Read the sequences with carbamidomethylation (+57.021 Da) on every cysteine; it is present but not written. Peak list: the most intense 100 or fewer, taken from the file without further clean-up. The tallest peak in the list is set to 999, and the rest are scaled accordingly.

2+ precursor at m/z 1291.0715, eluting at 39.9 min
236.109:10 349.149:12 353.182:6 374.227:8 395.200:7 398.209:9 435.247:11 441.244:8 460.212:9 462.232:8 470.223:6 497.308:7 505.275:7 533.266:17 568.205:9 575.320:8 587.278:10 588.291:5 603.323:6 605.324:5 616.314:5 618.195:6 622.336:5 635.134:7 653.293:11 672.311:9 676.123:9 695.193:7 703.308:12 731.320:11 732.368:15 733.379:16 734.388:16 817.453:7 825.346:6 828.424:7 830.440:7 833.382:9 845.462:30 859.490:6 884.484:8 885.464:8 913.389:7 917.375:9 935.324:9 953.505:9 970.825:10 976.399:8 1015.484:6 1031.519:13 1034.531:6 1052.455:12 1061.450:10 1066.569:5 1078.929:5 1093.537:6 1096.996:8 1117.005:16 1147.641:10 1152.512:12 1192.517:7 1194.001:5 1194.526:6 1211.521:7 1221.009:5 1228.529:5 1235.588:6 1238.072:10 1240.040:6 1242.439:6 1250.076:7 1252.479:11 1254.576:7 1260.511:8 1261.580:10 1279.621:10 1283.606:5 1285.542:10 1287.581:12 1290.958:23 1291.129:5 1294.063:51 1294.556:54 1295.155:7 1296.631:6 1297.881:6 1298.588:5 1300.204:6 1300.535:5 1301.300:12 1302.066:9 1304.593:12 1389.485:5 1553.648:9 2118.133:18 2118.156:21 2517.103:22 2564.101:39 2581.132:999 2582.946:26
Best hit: YNALAAQLGEEYTDELM(+15.99)EEM(+15.99)TK
Estimated confidence: 90%
Modifications: oxidation on M17 and oxidation on M20; Formula: C109H169N25O43S2; Monoisotopic mass: 2580.1248 Da; Precursor error: +1.4 ppm; Species: Caulobacter vibrioides; Stretches of unproven order: Y1-N2, A6-Q7, G9-E10, E11-E15, L16-M17, M20-K22
Ions assigned: b3 at 349.149 | y3 at 395.200 | b4 at 462.232 | a5 at 505.275 | b5 at 533.266 | b6-NH3 at 587.278 | y5 at 653.293 | b7 at 732.368 | a8 at 817.453 | b8-NH3 at 828.424 | b8 at 845.462 | b9-NH3 at 885.464 | y7 at 913.389 | b10 at 1031.519 | y19++ at 1117.005 | y20++ at 1152.512 | y10-CH4SO at 1194.526 | prec at 2581.132

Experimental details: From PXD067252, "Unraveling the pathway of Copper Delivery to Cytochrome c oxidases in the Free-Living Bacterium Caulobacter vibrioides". Sample source (organism): Caulobacter vibrioides NA1000. enzyme=trypsin. MS/MS acquired on timsTOF Pro.